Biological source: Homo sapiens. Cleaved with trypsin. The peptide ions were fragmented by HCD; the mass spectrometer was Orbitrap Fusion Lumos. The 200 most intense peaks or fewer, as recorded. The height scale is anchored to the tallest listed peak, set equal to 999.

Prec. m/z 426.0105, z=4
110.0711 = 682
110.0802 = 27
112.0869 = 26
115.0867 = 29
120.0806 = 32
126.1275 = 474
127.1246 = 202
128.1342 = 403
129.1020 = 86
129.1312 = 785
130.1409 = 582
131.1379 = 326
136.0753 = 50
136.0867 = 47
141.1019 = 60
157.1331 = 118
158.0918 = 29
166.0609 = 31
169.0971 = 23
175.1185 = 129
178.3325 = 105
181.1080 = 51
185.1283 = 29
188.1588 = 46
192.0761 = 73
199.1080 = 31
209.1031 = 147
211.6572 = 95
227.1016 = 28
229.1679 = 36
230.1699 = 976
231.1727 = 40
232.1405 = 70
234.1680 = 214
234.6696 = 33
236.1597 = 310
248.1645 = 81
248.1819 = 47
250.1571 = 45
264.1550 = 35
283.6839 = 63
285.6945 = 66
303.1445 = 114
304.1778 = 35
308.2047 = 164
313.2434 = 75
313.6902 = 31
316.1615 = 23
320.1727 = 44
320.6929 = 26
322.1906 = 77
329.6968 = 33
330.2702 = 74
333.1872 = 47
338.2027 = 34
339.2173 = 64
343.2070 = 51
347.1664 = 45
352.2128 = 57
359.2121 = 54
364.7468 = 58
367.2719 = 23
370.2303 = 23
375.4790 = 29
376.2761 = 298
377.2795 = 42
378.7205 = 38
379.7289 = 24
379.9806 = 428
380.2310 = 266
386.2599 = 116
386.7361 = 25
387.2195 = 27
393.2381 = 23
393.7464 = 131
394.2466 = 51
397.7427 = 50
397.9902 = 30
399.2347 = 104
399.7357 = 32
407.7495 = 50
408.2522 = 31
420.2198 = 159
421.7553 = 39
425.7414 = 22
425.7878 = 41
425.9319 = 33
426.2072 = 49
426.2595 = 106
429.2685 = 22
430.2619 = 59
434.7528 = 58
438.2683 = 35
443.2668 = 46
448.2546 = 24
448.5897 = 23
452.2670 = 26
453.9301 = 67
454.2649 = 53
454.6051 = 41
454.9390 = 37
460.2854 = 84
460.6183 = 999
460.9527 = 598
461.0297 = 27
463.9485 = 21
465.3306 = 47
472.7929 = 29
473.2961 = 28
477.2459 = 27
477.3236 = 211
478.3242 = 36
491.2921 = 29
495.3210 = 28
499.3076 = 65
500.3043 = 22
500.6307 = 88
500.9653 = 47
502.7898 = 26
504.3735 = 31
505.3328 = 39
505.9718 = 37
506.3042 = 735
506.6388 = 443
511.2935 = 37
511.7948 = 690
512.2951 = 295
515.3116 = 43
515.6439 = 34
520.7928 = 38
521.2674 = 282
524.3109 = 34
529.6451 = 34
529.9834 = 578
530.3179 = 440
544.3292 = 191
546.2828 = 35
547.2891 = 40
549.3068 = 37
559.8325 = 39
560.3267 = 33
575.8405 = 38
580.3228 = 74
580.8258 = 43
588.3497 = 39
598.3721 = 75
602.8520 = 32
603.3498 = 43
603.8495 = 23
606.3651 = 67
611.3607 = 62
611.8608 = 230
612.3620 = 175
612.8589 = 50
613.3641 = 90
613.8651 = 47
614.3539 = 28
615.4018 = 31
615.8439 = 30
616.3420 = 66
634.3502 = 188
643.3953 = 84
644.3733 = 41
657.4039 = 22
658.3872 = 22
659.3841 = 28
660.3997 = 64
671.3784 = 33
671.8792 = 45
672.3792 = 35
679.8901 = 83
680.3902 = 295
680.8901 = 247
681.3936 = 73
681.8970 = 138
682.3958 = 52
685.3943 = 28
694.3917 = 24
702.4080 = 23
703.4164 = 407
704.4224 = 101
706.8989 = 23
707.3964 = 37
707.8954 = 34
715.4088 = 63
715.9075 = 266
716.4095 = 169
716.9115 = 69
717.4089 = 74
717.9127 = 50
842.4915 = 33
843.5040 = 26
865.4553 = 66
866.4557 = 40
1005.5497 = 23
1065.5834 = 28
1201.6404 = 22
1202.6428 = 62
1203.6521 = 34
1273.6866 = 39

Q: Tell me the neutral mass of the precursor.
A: 1700.013 Da = 4 × (m/z − 1.00728).

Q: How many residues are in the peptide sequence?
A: Residues: 10.

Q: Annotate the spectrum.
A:
- 376.2761: y1 +K[TMT6plex]
- 477.3236: y2 +T
- 606.3651: y3 +E
- 703.4164: y4 +P
- 352.2128: y4^2
- 430.2619: y5^2 +R
- 511.7948: y6^2 +Y
- 460.6183: y7^3 +K[TMT6plex]
- 506.3042: y8^3 +H
- 379.9806: y8^4
- 529.9834: y9^3 +A
- 397.7427: y9^4
- 185.1283: b2 +LA
- 322.1906: b3 +H
- 421.7553: b5^2 +K[TMT6plex]Y
- 588.3497: y3-18
- 343.2070: y4-18^2
- 1005.5497: y6-17
- 502.7898: y6-18^2
- 304.1778: b3-18
- 491.2921: b6-17^2
- 157.1331: a2
- 658.3872: HK[TMT6plex]Y internal
- 110.0711: immonium H
- 112.0869: immonium R-17
- 136.0753: immonium Y
- 230.1699: intact tag
- 126.1275: reporter ion
- 127.1246: reporter ion
- 128.1342: reporter ion
- 129.1312: reporter ion
- 130.1409: reporter ion
- 131.1379: reporter ion
- 231.1727: intact tag 13C
- 377.2795: y1 13C
- 380.2310: y8^4 13C
- 397.9902: y9^4 13C
- 460.9527: y7^3 13C
- 478.3242: y2 13C
- 506.6388: y8^3 13C
- 512.2951: y6^2 13C
- 530.3179: y9^3 13C
- 704.4224: y4 13C

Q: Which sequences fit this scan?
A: LAHK[TMT6plex]YRPETK[TMT6plex]
Posterior probability: 0.99
Not ruled out: none